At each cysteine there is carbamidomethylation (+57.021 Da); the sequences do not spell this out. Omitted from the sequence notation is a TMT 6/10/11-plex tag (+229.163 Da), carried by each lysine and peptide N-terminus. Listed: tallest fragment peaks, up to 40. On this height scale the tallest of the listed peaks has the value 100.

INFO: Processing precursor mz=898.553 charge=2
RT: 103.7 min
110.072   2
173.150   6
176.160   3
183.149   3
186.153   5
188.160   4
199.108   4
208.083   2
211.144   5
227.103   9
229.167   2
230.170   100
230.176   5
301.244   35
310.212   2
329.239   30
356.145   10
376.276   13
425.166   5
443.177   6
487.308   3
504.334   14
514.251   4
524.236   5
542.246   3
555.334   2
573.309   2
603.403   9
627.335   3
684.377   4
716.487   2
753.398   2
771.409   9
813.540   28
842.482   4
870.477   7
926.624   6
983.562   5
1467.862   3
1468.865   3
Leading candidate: VPEESVLPLVQK
Probability correct: 99%
Elemental formula: C77[13C]8H144N16[15N]2O23 | Monoisotopic mass: 1795.0861 Da | Matched intensity: 87% | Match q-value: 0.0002 | Taxon: Homo sapiens | Measured neutral mass: 1795.091 Da | Order not shown by the fragments: P2-E3
Peak assignments: whole tag = 230.17, a1 = 301.24, b1 = 329.24, y5 = 813.54, y2 = 504.33, y1 = 376.28, PEE internal = 356.15, PE internal = 227.10, y3 = 603.40, b5 = 771.41, b6 = 870.48, PEES internal = 443.18, y6 = 926.62, LP internal = 211.14, b7 = 983.56, PE-CO internal = 199.11, a6 = 842.48, b4 = 684.38, LP-CO internal = 183.15, y11 isotope = 1468.87, y2-NH3 = 487.31, PEESV internal = 542.25, y11 = 1467.86, b3 = 555.33, VLP internal = 310.21, y4 = 716.49, b5-H2O = 753.40

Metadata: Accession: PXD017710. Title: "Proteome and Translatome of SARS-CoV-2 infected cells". Origin (species): Homo sapiens. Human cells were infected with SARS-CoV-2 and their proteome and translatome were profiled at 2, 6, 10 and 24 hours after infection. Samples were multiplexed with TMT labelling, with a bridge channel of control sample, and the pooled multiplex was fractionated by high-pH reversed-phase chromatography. Proteolysis was carried out with trypsin. Spectra were acquired by HCD fragmentation; the instrument was Q Exactive HF.